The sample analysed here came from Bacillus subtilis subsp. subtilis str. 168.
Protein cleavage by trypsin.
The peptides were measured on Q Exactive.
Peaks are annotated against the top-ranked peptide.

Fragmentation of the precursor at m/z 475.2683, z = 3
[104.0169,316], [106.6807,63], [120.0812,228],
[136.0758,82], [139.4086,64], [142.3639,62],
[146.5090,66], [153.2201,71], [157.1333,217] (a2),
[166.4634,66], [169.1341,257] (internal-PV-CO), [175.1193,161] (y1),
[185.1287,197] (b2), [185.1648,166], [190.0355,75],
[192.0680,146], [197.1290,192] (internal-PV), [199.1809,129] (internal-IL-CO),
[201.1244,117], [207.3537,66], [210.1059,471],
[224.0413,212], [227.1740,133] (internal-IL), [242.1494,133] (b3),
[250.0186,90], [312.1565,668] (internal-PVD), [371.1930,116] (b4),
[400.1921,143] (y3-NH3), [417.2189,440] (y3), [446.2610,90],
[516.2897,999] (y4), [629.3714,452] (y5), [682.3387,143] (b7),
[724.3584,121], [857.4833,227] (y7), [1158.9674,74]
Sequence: LAGEPVDILVNQR
Certainty: firm
PTMs: none | Theoretical neutral mass: 1422.7831 Da | Mass error: -0.0 ppm | Cleavages seen: 9 of 12 | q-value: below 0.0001 | Residues the ladder does not order: L1-A2, P5-V6, N11-Q12